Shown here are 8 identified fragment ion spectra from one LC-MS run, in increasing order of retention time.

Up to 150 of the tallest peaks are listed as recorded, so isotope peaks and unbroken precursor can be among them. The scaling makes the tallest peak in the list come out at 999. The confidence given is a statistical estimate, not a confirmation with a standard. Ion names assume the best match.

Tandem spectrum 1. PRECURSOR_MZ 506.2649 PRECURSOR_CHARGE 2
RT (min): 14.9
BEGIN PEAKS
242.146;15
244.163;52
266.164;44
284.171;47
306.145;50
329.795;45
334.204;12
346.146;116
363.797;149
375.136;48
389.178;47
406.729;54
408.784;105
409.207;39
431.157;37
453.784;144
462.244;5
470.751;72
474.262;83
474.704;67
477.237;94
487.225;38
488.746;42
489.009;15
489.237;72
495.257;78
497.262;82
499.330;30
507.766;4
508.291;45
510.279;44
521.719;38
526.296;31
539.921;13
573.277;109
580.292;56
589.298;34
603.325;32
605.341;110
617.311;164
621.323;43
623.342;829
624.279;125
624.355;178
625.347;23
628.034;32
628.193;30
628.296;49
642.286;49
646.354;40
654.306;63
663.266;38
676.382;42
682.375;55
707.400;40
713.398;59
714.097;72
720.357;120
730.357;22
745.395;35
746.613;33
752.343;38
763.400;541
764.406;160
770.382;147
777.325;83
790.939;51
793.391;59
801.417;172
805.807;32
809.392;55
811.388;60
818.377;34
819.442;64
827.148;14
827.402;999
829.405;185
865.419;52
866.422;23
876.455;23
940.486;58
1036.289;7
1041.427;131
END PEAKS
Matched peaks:
284.171	y2
526.296	y4
623.342	y5
770.382	y6
827.402	y7
940.486	y8
470.751	y8^2
242.146	b3
389.178	b4
865.419	b8
508.291	y4-H2O
605.341	y5-H2O
763.400	y7-CH4SO
809.392	y7-H2O
801.417	b8-CH4SO
497.262	precursor-H2O^2
431.157	int(GM[Oxidation]PE)
764.406	y7-CH4SO iso1
866.422	b8 iso1
Assignment: AIGM[Oxidation]PELHK
Probability correct: 99%
Other contenders: none
Precursor mass error: -6.6 ppm
Backbone bonds with an ion: 7 of 8
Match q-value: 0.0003

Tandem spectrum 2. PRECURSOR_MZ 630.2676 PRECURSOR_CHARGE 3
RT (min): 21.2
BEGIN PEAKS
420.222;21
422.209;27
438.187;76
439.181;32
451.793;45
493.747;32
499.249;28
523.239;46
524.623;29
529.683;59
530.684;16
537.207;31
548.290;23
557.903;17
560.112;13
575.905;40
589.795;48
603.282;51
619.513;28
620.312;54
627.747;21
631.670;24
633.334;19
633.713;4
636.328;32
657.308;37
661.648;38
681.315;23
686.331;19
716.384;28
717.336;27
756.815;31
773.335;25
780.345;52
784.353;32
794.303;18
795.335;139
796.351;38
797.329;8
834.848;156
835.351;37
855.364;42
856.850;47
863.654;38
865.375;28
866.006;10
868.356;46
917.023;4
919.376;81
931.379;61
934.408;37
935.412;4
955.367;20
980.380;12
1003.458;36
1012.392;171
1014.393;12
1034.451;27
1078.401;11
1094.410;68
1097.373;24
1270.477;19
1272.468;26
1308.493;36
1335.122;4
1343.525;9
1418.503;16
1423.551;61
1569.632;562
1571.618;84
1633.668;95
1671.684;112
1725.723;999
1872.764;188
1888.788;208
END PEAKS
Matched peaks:
420.222	y3
548.290	y4
795.335	y6
955.367	y7
1012.392	y8
756.815	y12^2
1569.632	y13
834.848	y14^2
1725.723	y15
620.312	b6
934.408	b9
627.747	b11^2
603.282	b6-NH3
1888.788	precursor
835.351	y14^2 iso1
935.412	b9 iso1
Assignment: YGVGRSPC[Carbamidomethyl]GC[Carbamidomethyl]C[Carbamidomethyl]SQC[Carbamidomethyl]LK
Probability correct: 99%
Other contenders: none
Precursor mass error: -2.0 ppm
Backbone bonds with an ion: 11 of 15
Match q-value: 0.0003

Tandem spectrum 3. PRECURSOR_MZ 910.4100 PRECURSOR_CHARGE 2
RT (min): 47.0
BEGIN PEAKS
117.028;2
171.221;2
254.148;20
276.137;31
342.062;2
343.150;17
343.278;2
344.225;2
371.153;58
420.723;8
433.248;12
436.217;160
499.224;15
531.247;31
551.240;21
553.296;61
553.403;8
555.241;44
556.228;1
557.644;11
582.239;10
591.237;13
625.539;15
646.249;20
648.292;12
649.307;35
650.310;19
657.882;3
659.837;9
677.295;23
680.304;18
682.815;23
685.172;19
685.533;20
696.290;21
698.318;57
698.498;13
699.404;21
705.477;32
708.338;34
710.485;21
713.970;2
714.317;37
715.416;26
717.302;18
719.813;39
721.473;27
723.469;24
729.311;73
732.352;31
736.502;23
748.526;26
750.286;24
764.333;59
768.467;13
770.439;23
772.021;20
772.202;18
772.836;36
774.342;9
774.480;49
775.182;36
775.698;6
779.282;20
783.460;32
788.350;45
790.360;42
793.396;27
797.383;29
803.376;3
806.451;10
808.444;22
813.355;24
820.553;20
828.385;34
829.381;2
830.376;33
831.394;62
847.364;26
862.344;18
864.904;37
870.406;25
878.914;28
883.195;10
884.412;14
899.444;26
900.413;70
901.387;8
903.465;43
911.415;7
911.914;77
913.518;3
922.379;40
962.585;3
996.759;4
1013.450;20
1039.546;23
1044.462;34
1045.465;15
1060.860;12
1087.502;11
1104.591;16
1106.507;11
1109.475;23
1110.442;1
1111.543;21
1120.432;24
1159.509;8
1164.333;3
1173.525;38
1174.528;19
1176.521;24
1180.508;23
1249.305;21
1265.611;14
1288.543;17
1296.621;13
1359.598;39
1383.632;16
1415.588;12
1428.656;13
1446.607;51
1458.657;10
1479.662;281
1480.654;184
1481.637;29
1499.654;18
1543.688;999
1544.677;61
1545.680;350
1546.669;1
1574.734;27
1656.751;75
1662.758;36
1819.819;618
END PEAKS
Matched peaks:
436.217	y4
551.240	y5
714.317	y6
1173.525	y10
1359.598	y12
680.304	y12^2
1446.607	y13
1543.688	y14
1656.751	y15
922.379	b8
1106.507	b10
276.137	y2-H2O
650.310	y6-CH4SO
696.290	y6-H2O
1819.819	precursor
371.153	int(PSGE)
646.249	int(PSGEQM[Oxidation])
1174.528	y10 iso1
Assignment: YIPSGEQM[Oxidation]AIYDAAM[Oxidation]K
Probability correct: 99%
Other contenders: none
Precursor mass error: -6.2 ppm
Backbone bonds with an ion: 9 of 15
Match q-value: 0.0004

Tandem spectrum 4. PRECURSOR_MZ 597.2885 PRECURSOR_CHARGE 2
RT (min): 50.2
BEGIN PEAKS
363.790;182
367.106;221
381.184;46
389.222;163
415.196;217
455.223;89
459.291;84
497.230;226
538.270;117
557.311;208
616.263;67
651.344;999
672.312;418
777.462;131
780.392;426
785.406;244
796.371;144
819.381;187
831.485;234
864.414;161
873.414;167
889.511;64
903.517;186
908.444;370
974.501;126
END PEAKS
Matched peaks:
538.270	y4
651.344	y5
780.392	y6
908.444	y7
819.381	b7
Assignment: DGLQELYEAR
Probability correct: 99%
Other contenders: none
Precursor mass error: -8.3 ppm
Backbone bonds with an ion: 5 of 9
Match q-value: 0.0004

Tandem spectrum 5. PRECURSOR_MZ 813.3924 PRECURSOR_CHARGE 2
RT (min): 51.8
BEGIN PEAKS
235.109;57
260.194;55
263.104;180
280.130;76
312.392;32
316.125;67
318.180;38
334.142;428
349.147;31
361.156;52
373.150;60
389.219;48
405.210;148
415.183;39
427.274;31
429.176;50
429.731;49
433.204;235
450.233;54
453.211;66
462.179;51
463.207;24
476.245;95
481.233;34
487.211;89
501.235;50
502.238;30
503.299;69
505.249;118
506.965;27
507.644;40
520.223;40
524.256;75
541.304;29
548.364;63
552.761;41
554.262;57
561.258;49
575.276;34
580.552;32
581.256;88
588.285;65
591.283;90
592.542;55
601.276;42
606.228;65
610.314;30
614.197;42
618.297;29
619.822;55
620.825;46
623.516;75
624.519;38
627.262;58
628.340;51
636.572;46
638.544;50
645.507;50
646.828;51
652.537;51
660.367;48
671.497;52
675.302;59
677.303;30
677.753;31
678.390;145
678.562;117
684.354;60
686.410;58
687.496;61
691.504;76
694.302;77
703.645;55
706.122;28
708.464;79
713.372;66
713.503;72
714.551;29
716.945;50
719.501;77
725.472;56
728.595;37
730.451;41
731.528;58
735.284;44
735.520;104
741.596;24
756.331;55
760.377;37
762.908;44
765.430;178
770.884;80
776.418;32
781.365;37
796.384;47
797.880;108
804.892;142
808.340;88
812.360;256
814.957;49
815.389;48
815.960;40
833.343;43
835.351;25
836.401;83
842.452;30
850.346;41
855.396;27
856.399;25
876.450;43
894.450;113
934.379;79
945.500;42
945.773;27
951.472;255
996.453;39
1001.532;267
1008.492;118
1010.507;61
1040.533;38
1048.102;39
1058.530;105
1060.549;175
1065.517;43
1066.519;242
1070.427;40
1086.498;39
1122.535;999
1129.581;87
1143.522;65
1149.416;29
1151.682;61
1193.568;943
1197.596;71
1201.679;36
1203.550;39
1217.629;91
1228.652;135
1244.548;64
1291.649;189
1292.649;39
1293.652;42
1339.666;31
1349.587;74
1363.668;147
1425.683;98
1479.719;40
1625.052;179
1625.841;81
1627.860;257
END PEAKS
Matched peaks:
260.194	y2
678.390	y6
894.450	y8
951.472	y9
476.245	y9^2
1008.492	y10
1065.517	y11
1122.535	y12
1193.568	y13
646.828	y14^2
1363.668	y15
263.104	b2
334.142	b3
433.204	b4
561.258	b6
675.302	b8
660.367	y6-H2O
876.450	y8-H2O
524.256	y11-H2O^2
1058.530	y12-CH4SO
552.761	y12-H2O^2
1129.581	y13-CH4SO
588.285	y13-H2O^2
316.125	b3-H2O
235.109	a2
405.210	a4
318.180	int(FAV)
Assignment: DFAVAGGGGESAM[Oxidation]TVLK
Probability correct: 99%
Other contenders: none
Precursor mass error: -3.9 ppm
Backbone bonds with an ion: 10 of 16
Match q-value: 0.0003

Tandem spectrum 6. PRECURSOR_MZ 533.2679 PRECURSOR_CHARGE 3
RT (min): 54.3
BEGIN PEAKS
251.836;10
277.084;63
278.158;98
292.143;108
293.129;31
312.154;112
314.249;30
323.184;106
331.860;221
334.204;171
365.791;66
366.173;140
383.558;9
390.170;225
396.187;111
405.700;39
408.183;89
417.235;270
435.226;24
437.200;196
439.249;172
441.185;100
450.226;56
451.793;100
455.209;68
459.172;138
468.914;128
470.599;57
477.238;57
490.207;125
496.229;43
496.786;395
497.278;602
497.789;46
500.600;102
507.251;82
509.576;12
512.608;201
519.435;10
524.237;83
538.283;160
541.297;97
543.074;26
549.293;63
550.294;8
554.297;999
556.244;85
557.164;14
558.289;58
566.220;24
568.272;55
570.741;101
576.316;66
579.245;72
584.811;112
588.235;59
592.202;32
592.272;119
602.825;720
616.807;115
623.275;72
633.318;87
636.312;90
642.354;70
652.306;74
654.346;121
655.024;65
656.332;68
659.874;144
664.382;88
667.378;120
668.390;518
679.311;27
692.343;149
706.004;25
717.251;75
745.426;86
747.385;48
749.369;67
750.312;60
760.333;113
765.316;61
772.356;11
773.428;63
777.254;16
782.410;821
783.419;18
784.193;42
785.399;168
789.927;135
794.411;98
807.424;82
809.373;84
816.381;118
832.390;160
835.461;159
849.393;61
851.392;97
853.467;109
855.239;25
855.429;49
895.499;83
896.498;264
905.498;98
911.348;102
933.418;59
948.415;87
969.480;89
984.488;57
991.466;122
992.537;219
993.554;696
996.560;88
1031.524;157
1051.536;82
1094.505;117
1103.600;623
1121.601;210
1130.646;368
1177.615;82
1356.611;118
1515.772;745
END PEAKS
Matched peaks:
554.297	y4
667.378	y5
334.204	y5^2
782.410	y6
895.499	y7
992.537	y8
496.786	y8^2
1121.601	y9
816.381	b7
439.249	y7-H2O^2
1103.600	y9-H2O
312.154	b3-H2O
588.235	b5-H2O
390.170	int(LM[Oxidation]E)
576.316	int(PIDIH)
783.419	y6 iso1
Assignment: ESLM[Oxidation]EPIDIHELR
Probability correct: 99%
Other contenders: none
Precursor mass error: +0.1 ppm
Backbone bonds with an ion: 6 of 12
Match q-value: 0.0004

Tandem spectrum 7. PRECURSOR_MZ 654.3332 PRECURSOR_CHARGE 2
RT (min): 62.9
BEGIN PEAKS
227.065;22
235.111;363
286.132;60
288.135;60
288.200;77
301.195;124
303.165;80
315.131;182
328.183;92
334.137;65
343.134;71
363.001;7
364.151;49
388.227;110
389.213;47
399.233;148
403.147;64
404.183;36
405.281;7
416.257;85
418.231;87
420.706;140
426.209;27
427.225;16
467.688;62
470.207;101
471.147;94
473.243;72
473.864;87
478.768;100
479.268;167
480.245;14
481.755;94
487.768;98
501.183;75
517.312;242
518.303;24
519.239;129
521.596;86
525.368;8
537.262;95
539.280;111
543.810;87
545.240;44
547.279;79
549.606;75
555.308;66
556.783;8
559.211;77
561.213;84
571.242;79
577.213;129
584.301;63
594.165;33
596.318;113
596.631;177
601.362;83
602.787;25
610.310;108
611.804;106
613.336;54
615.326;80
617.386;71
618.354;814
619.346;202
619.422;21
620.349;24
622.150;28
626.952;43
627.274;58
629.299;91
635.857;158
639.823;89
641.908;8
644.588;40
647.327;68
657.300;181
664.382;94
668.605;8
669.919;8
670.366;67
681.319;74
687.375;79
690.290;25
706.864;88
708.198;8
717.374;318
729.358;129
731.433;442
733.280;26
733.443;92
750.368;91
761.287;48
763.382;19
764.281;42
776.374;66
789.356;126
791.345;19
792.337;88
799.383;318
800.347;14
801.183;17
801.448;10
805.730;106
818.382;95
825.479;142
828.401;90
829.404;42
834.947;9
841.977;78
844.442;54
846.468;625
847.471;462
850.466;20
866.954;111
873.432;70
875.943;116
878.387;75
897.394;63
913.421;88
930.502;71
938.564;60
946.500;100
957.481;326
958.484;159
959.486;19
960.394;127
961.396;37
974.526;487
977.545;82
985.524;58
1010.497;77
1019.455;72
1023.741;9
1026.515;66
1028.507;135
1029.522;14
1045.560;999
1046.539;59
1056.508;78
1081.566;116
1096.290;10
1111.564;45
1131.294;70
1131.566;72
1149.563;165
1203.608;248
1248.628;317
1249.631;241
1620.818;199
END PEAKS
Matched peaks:
288.200	y2
416.257	y3
517.312	y4
618.354	y5
731.433	y6
846.468	y7
974.526	y8
487.768	y8^2
1045.560	y9
334.137	b3
577.213	b5
791.345	b7
399.233	y3-NH3
957.481	y8-NH3
478.768	y8-H2O^2
559.211	b5-H2O
235.111	a2
315.131	int(AQD)
847.471	y7 iso1
958.484	y8-NH3 iso1
959.486	y8-NH3 iso2
Assignment: DFAQDITTQLR
Probability correct: 99%
Other contenders: none
Precursor mass error: +0.1 ppm
Backbone bonds with an ion: 8 of 10
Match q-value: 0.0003

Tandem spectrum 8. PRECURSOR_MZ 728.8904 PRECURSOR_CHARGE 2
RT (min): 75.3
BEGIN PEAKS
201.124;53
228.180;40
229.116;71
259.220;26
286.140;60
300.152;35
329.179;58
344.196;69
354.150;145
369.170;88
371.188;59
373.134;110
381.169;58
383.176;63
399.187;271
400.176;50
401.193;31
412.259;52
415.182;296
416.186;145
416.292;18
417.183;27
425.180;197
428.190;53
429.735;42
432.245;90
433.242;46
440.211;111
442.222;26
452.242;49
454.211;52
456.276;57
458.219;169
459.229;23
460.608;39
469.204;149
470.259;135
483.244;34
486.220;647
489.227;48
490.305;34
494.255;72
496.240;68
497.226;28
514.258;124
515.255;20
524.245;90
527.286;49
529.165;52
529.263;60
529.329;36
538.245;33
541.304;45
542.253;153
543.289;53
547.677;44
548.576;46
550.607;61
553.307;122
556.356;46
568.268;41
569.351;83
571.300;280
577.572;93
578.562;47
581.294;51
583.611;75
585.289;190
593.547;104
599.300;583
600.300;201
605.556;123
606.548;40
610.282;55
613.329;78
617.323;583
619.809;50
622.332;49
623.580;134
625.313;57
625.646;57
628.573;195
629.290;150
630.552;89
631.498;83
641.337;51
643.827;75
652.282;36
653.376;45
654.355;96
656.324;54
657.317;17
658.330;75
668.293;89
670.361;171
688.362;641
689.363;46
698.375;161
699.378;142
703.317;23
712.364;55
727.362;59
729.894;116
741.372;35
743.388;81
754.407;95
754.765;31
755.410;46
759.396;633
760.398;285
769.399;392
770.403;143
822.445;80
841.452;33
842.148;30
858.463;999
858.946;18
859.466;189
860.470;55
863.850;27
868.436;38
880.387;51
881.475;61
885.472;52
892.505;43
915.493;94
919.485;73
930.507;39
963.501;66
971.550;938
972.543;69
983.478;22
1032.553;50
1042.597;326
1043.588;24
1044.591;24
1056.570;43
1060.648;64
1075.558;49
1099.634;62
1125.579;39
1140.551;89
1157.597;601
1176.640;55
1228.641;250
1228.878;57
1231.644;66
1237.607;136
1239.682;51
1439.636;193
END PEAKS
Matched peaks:
432.245	y4
617.323	y6
688.362	y7
759.396	y8
858.463	y9
429.735	y9^2
971.550	y10
1042.597	y11
1157.597	y12
1228.641	y13
229.116	b2
300.152	b3
415.182	b4
486.220	b5
599.300	b6
698.375	b7
769.399	b8
1140.551	b12
670.361	y7-H2O
841.452	y9-NH3
581.294	b6-H2O
822.445	b9-H2O
201.124	a2
286.140	int(DVA)
416.186	b4 iso1
600.300	b6 iso1
689.363	y7 iso1
699.378	b7 iso1
760.398	y8 iso1
770.403	b8 iso1
859.466	y9 iso1
860.470	y9 iso2
Assignment: DIADAIVAAGQDVAK
Probability correct: 99%
Other contenders: none
Precursor mass error: +6.4 ppm
Backbone bonds with an ion: 10 of 14
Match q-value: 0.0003

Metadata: Proteins were cut into peptides with trypsin. The instrument was timsTOF Pro.